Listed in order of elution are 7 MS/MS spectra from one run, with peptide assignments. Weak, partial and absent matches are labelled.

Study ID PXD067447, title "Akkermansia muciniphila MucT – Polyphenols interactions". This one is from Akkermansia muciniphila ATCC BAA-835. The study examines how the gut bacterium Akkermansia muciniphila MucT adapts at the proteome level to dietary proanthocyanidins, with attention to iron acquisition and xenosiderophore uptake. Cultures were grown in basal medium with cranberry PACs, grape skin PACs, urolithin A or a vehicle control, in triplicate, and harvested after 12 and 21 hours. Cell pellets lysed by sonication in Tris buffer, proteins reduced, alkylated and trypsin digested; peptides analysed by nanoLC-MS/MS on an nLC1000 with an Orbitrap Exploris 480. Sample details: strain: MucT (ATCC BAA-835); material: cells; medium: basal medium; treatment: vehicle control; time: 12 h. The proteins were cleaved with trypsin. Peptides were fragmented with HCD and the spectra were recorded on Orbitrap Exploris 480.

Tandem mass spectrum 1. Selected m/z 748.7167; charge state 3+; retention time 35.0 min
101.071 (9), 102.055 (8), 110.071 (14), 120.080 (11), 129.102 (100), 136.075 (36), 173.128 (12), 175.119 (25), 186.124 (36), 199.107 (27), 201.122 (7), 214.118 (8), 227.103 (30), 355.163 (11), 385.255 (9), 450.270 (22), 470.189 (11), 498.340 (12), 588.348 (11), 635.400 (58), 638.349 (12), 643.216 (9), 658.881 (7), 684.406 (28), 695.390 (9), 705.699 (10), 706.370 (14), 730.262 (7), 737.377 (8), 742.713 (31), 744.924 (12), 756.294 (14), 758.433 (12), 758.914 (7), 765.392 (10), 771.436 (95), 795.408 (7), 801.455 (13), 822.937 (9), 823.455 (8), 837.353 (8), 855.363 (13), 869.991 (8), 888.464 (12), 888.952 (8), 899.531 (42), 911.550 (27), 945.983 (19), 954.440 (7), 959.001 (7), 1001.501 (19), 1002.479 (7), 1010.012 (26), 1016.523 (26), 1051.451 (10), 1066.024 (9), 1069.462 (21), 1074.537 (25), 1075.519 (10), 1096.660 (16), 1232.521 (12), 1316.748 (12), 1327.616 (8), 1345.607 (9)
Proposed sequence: ESDC[Propionamide]HLVVDYLKSGELPLR 0.70 or something else 0.30
Assigned peaks:
101.071 9 unknown
102.055 8 a1
110.071 14 immonium H
120.080 11 unknown
129.102 100 unknown
136.075 36 immonium Y
173.128 12 unknown
175.119 25 y1
186.124 36 unknown
199.107 27 unknown
201.122 7 unknown
214.118 8 unknown
227.103 30 unknown
355.163 11 unknown
385.255 9 y3
450.270 22 y8^2
470.189 11 unknown
498.340 12 y4
588.348 11 y10^2
635.400 58 unknown
638.349 12 y16^3
643.216 9 b5
658.881 7 unknown
684.406 28 y6
695.390 9 y12^2
705.699 10 y18^3
706.370 14 unknown
730.262 7 unknown
737.377 8 unknown
742.713 31 prec-H2O^3
744.924 12 y13^2
756.294 14 b6
758.433 12 unknown
758.914 7 unknown
765.392 10 unknown
771.436 95 y7
795.408 7 unknown
801.455 13 unknown
822.937 9 unknown
823.455 8 unknown
837.353 8 b7-H2O
855.363 13 b7
869.991 8 y15^2
888.464 12 unknown
888.952 8 unknown
899.531 42 y8
911.550 27 unknown
945.983 19 unknown
954.440 7 b8
959.001 7 unknown
1001.501 19 unknown
1002.479 7 unknown
1010.012 26 unknown
1016.523 26 unknown
1051.451 10 b9-H2O
1066.024 9 unknown
1069.462 21 b9
1074.537 25 unknown
1075.519 10 unknown
1096.660 16 unknown
1232.521 12 b10
1316.748 12 unknown
1327.616 8 unknown
1345.607 9 b11

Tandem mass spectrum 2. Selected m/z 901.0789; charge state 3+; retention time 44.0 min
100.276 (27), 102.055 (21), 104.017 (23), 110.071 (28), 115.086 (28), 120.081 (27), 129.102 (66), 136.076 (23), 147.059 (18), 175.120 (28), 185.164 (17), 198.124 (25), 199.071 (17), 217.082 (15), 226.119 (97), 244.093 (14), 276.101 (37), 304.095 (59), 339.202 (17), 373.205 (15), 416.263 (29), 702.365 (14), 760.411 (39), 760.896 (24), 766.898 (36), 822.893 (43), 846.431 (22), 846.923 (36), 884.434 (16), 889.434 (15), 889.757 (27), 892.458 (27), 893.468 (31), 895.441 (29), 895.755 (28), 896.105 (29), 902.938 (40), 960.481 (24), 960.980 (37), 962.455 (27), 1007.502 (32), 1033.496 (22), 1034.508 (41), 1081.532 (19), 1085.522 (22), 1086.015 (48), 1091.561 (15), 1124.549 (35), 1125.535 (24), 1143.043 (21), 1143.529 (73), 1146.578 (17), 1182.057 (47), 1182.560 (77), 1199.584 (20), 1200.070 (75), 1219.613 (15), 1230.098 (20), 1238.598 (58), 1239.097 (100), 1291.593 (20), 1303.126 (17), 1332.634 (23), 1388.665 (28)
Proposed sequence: C[Propionamide]ELDCFDLGDQANATRNMMTLIR 0.40 or something else 0.60
Assigned peaks:
100.276 27 unknown
102.055 21 immonium E
104.017 23 unknown
110.071 28 unknown
115.086 28 unknown
120.081 27 immonium F
129.102 66 unknown
136.076 23 unknown
147.059 18 a1
175.120 28 y1
185.164 17 unknown
198.124 25 unknown
199.071 17 unknown
217.082 15 unknown
226.119 97 unknown
244.093 14 unknown
276.101 37 a2
304.095 59 b2
339.202 17 unknown
373.205 15 unknown
416.263 29 unknown
702.365 14 unknown
760.411 39 y13^2
760.896 24 unknown
766.898 36 unknown
822.893 43 unknown
846.431 22 y15^2
846.923 36 unknown
884.434 16 unknown
889.434 15 unknown
889.757 27 unknown
892.458 27 unknown
893.468 31 unknown
895.441 29 unknown
895.755 28 unknown
896.105 29 unknown
902.938 40 unknown
960.481 24 y17^2
960.980 37 y17^2 isotope
962.455 27 unknown
1007.502 32 unknown
1033.496 22 unknown
1034.508 41 unknown
1081.532 19 unknown
1085.522 22 y19^2
1086.015 48 y19^2 isotope
1091.561 15 unknown
1124.549 35 unknown
1125.535 24 unknown
1143.043 21 y20^2
1143.529 73 unknown
1146.578 17 unknown
1182.057 47 unknown
1182.560 77 unknown
1199.584 20 y21^2
1200.070 75 unknown
1219.613 15 unknown
1230.098 20 unknown
1238.598 58 unknown
1239.097 100 unknown
1291.593 20 unknown
1303.126 17 unknown
1332.634 23 unknown
1388.665 28 unknown

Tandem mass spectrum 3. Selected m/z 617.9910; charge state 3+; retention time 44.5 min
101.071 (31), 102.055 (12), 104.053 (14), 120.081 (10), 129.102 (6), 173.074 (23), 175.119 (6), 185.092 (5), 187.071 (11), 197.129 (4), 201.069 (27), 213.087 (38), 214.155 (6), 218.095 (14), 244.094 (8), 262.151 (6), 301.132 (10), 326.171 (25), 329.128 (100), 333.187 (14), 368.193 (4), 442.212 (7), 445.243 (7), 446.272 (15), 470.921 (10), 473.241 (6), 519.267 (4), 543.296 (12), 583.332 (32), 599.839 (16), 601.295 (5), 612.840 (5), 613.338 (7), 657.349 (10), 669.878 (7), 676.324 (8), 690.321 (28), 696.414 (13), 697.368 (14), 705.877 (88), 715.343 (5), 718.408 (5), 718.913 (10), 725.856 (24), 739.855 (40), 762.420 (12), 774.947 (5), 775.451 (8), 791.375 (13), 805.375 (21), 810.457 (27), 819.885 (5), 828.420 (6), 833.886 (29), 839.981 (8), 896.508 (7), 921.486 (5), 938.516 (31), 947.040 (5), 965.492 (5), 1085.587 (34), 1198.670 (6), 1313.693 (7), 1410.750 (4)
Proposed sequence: [Delta:H(2)C(2)]-CAQLPDIFQNIHLASR 0.90
Bonds covered: 14 of 15; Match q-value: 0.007; Source protein: Saccharopine dehydrogenase (Amuc_0148, B2ULU8)
Assigned peaks:
101.071 31 immonium Q
102.055 12 unknown
104.053 14 unknown
120.081 10 immonium F
129.102 6 unknown
173.074 23 a2
175.119 6 y1
185.092 5 internal PD-CO
187.071 11 unknown
197.129 4 unknown
201.069 27 b2
213.087 38 internal PD
214.155 6 unknown
218.095 14 unknown
244.094 8 unknown
262.151 6 y2
301.132 10 a3
326.171 25 internal LPD
329.128 100 b3
333.187 14 y3
368.193 4 unknown
442.212 7 b4
445.243 7 unknown
446.272 15 y4
470.921 10 unknown
473.241 6 internal PDIF
519.267 4 unknown
543.296 12 y9^2
583.332 32 y5
599.839 16 y10^2
601.295 5 internal PDIFQ
612.840 5 unknown
613.338 7 unknown
657.349 10 y11^2
669.878 7 unknown
676.324 8 unknown
690.321 28 unknown
696.414 13 y6
697.368 14 y12-NH3^2
705.877 88 y12^2
715.343 5 internal PDIFQN
718.408 5 unknown
718.913 10 unknown
725.856 24 unknown
739.855 40 unknown
762.420 12 y13^2
774.947 5 unknown
775.451 8 unknown
791.375 13 unknown
805.375 21 unknown
810.457 27 y7
819.885 5 unknown
828.420 6 unknown
833.886 29 unknown
839.981 8 unknown
896.508 7 unknown
921.486 5 y8-NH3
938.516 31 y8
947.040 5 unknown
965.492 5 unknown
1085.587 34 y9
1198.670 6 y10
1313.693 7 y11
1410.750 4 y12

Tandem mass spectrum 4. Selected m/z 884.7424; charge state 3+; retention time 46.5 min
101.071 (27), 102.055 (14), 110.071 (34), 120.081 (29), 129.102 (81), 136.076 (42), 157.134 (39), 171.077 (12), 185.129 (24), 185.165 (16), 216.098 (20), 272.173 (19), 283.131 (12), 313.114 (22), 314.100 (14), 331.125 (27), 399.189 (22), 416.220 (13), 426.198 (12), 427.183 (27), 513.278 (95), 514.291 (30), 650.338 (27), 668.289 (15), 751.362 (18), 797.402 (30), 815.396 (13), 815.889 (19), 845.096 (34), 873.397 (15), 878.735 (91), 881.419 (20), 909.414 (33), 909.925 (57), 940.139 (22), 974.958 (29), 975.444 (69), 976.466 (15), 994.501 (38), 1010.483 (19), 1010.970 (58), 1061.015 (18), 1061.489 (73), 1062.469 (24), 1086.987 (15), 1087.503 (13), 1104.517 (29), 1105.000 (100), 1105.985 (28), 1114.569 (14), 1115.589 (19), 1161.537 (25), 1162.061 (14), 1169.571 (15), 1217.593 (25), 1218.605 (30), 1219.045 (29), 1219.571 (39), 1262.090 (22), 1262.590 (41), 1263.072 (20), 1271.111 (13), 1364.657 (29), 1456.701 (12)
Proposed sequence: QSDLSTAMGMGAHFCGFIFHPGSPR at M+1 0.99
Bonds covered: 16 of 24; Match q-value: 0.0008; Source protein: N-(5'-phosphoribosyl)anthranilate isomerase (trpF, B2ULG8)
Assigned peaks:
101.071 27 a1
102.055 14 unknown
110.071 34 immonium H
120.081 29 immonium F
129.102 81 unknown
136.076 42 unknown
157.134 39 unknown
171.077 12 unknown
185.129 24 unknown
185.165 16 unknown
216.098 20 b2
272.173 19 y2
283.131 12 unknown
313.114 22 b3-H2O
314.100 14 b3-NH3
331.125 27 b3
399.189 22 unknown
416.220 13 y4
426.198 12 b4-H2O
427.183 27 b4-NH3
513.278 95 y5
514.291 30 unknown
650.338 27 y6
668.289 15 unknown
751.362 18 y13^2
797.402 30 y7
815.396 13 y15^2
815.889 19 unknown
845.096 34 unknown
873.397 15 unknown
878.735 91 prec-NH3^3
881.419 20 unknown
909.414 33 y17^2
909.925 57 unknown
940.139 22 unknown
974.958 29 y18^2
975.444 69 unknown
976.466 15 unknown
994.501 38 unknown
1010.483 19 unknown
1010.970 58 unknown
1061.015 18 unknown
1061.489 73 unknown
1062.469 24 unknown
1086.987 15 unknown
1087.503 13 unknown
1104.517 29 y21^2
1105.000 100 unknown
1105.985 28 unknown
1114.569 14 y10
1115.589 19 unknown
1161.537 25 unknown
1162.061 14 unknown
1169.571 15 unknown
1217.593 25 y11
1218.605 30 y11 isotope
1219.045 29 unknown
1219.571 39 unknown
1262.090 22 y24^2
1262.590 41 y24^2 isotope
1263.072 20 unknown
1271.111 13 unknown
1364.657 29 y12
1456.701 12 unknown

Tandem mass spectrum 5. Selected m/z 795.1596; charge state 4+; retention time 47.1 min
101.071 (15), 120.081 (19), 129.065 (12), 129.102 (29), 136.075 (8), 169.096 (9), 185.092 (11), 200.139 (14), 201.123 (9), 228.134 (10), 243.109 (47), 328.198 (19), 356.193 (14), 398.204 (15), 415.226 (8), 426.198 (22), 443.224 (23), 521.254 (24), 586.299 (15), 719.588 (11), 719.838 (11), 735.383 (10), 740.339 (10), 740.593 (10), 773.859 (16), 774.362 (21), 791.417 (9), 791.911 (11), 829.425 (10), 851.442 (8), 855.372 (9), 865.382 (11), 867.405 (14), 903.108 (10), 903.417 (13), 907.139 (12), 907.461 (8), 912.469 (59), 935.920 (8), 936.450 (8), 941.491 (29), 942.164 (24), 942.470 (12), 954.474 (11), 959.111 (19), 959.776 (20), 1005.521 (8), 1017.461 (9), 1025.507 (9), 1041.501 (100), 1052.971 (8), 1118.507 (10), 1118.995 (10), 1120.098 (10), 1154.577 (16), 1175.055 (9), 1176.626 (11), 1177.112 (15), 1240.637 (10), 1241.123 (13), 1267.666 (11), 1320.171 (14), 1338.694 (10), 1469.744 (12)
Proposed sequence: GANLSPSAQNDLEVAKIMALIPDKDWN[Ammonia-loss]GVK 0.70 or something else 0.30
Assigned peaks:
101.071 15 a2
120.081 19 unknown
129.065 12 b2
129.102 29 y1-H2O
136.075 8 unknown
169.096 9 unknown
185.092 11 internal SP
200.139 14 internal AK
201.123 9 internal LS
228.134 10 internal NL
243.109 47 b3
328.198 19 a4
356.193 14 b4
398.204 15 unknown
415.226 8 unknown
426.198 22 b5-NH3
443.224 23 b5
521.254 24 y9^2
586.299 15 y5
719.588 11 unknown
719.838 11 unknown
735.383 10 y13^2
740.339 10 unknown
740.593 10 unknown
773.859 16 unknown
774.362 21 unknown
791.417 9 unknown
791.911 11 y14^2
829.425 10 y7
851.442 8 unknown
855.372 9 unknown
865.382 11 unknown
867.405 14 unknown
903.108 10 unknown
903.417 13 unknown
907.139 12 unknown
907.461 8 unknown
912.469 59 y25^3
935.920 8 unknown
936.450 8 unknown
941.491 29 y26^3
942.164 24 unknown
942.470 12 unknown
954.474 11 unknown
959.111 19 unknown
959.776 20 unknown
1005.521 8 y18^2
1017.461 9 unknown
1025.507 9 unknown
1041.501 100 y9
1052.971 8 unknown
1118.507 10 unknown
1118.995 10 unknown
1120.098 10 unknown
1154.577 16 y10
1175.055 9 unknown
1176.626 11 y21^2
1177.112 15 unknown
1240.637 10 y22^2
1241.123 13 unknown
1267.666 11 y11
1320.171 14 unknown
1338.694 10 y12
1469.744 12 y13

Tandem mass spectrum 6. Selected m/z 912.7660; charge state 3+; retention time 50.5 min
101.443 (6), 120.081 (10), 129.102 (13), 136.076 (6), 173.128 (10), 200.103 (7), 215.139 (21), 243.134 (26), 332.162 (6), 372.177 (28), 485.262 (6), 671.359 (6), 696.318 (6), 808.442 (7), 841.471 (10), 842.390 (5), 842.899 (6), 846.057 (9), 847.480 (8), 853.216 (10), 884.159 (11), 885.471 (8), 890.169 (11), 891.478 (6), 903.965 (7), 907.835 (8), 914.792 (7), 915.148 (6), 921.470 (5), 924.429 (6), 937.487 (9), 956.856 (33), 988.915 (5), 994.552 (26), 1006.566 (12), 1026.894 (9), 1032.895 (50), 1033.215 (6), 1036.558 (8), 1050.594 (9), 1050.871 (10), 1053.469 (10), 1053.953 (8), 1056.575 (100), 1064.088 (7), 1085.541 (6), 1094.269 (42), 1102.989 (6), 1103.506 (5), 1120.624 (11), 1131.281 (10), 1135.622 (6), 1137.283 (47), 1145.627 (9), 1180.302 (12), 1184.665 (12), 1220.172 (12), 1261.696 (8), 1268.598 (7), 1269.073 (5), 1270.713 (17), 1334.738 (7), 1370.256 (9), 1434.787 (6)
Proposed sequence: SIPSFVEEYGIN[Deamidated]MEDSLKGMGEFR 0.35 or SIPSFVEEYGINMEDSLKGMGEFR at M+1 0.25 or something else 0.40
The 1 Da shift has two readings: isotope or deamidation.
Assigned peaks, assuming the first:
101.443 6 unknown
120.081 10 immonium F
129.102 13 unknown
136.076 6 immonium Y
173.128 10 a2
200.103 7 unknown
215.139 21 unknown
243.134 26 unknown
332.162 6 unknown
372.177 28 unknown
485.262 6 unknown
671.359 6 unknown
696.318 6 y6
808.442 7 unknown
841.471 10 unknown
842.390 5 unknown
842.899 6 y15^2
846.057 9 y22^3
847.480 8 unknown
853.216 10 unknown
884.159 11 unknown
885.471 8 unknown
890.169 11 unknown
891.478 6 unknown
903.965 7 unknown
907.835 8 unknown
914.792 7 unknown
915.148 6 unknown
921.470 5 unknown
924.429 6 y16^2
937.487 9 y8
956.856 33 unknown
988.915 5 unknown
994.552 26 unknown
1006.566 12 unknown
1026.894 9 unknown
1032.895 50 unknown
1033.215 6 unknown
1036.558 8 unknown
1050.594 9 unknown
1050.871 10 unknown
1053.469 10 y18^2
1053.953 8 unknown
1056.575 100 unknown
1064.088 7 unknown
1085.541 6 unknown
1094.269 42 unknown
1102.989 6 y19^2
1103.506 5 unknown
1120.624 11 unknown
1131.281 10 unknown
1135.622 6 unknown
1137.283 47 unknown
1145.627 9 unknown
1180.302 12 unknown
1184.665 12 unknown
1220.172 12 unknown
1261.696 8 unknown
1268.598 7 y11
1269.073 5 unknown
1270.713 17 unknown
1334.738 7 unknown
1370.256 9 unknown
1434.787 6 unknown

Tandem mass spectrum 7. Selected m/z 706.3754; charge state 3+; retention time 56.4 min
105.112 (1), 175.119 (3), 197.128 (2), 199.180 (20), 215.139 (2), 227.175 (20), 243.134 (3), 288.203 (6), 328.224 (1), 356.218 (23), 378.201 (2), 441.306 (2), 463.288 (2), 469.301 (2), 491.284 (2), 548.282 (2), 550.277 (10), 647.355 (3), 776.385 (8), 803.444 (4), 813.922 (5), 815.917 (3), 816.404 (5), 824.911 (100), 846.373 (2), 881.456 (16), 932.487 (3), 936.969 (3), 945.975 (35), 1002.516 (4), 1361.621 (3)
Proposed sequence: none found